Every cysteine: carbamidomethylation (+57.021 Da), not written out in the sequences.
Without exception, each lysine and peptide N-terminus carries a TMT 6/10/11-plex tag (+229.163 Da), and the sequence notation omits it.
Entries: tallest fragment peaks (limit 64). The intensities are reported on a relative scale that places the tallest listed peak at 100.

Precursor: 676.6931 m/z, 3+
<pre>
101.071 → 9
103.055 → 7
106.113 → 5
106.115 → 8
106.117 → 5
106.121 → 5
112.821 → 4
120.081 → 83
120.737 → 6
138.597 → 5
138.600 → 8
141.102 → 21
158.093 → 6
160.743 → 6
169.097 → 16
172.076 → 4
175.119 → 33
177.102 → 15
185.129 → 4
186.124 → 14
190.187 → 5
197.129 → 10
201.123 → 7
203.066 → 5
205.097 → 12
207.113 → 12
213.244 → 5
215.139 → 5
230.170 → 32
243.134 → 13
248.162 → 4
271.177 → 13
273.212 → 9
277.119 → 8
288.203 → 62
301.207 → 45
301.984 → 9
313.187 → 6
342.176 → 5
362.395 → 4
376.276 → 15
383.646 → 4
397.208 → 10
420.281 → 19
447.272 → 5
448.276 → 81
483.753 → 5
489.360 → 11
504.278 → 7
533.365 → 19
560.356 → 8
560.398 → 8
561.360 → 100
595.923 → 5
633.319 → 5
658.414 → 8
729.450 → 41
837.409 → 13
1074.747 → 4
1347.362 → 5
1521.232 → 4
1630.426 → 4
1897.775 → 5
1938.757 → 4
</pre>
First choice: AFIPAIDSFGFETDLR (prob. 0.99)
Modifications: only the fixed ones
Elemental formula: C92[13C]4H143N20[15N]O27
Error: +0.4 ppm
Bond coverage: 10 of 15
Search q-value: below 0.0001
Protein: 116 kDa U5 small nuclear ribonucleoprotein component (Dmel\CG4849, Q9VAX8)
Location: 876-891
Species: Drosophila melanogaster
Precursor neutral mass: 2027.057 Da
Residues the ladder does not order: I6-F9, G10-F11, T13-D14
Peak labels:
| m/z | ion |
|---|---|
| 175.119 | y1 |
| 288.203 | y2 |
| 504.278 | y4 |
| 633.319 | y5 |
| 837.409 | y7 |
| 301.207 | b1 |
| 448.276 | b2 |
| 561.360 | b3 |
| 658.414 | b4 |
| 729.450 | b5 |
| 158.093 | y1-NH3 |
| 271.177 | y2-NH3 |
| 273.212 | a1 |
| 420.281 | a2 |
| 533.365 | a3 |
| 141.102 | int(PA-CO) |
| 169.097 | int(PA) |
| 177.102 | int(FG-CO) |
| 185.129 | int(AI) |
| 203.066 | int(DS) |
| 205.097 | int(FG) |
| 277.119 | int(FE) |
| 397.208 | int(PAID) |
| 120.081 | Imm-F |
| 230.170 | whole tag |

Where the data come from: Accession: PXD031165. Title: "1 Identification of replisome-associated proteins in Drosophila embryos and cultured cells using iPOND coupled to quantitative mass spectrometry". Taxonomy: Drosophila melanogaster. Peptides were generated by digestion with trypsin. The method of fragmentation was HCD.